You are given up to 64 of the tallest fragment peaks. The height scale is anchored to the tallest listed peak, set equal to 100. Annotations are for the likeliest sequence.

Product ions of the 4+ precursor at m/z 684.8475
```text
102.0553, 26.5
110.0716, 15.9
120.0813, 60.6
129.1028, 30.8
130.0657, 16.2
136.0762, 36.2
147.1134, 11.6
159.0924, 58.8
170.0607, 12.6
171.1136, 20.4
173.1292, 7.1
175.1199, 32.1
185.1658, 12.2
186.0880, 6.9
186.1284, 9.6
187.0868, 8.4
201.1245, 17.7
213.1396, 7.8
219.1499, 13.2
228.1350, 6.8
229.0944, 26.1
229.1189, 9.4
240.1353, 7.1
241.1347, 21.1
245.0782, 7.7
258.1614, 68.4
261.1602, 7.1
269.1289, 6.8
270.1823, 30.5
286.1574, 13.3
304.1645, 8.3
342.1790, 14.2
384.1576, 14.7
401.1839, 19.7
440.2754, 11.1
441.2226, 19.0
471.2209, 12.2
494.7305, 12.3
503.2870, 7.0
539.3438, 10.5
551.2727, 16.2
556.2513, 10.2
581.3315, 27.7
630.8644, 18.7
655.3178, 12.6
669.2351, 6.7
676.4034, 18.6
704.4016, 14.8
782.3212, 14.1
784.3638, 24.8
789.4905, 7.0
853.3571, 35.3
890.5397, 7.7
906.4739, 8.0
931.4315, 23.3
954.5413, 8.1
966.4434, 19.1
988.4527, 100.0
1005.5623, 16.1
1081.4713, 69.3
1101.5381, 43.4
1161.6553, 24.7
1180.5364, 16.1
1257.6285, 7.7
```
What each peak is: 175.1199 is y1, 440.2754 is y3, 539.3438 is y4, 676.4034 is y5, 789.4905 is y6, 890.5397 is y7, 1005.5623 is y8, 503.2870 is y8^2, 1161.6553 is y10, 581.3315 is y10^2, 630.8644 is y11^2, 704.4016 is y12^2, 229.0944 is b2, 342.1790 is b3, 471.2209 is b4, 304.1645 is FVG internal, 102.0553 is imm E, 110.0716 is imm H, 120.0813 is imm F
Candidate: NNLEVEDEEGSLFVGVDTIHVHKR
Est. probability: 99%
Chemical formula: C118H186N34O41; Theoretical neutral mass: 2735.3515 Da; Precursor mass error: +3.4 ppm; Matched intensity: 28%; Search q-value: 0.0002; Observed mass: 2735.361 Da; Order not fixed by the main ion series: V5-L12, G15-V16, H22-K23

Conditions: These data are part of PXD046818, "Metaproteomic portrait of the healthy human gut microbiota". Protease: trypsin. Measured on orbitrap (HCD).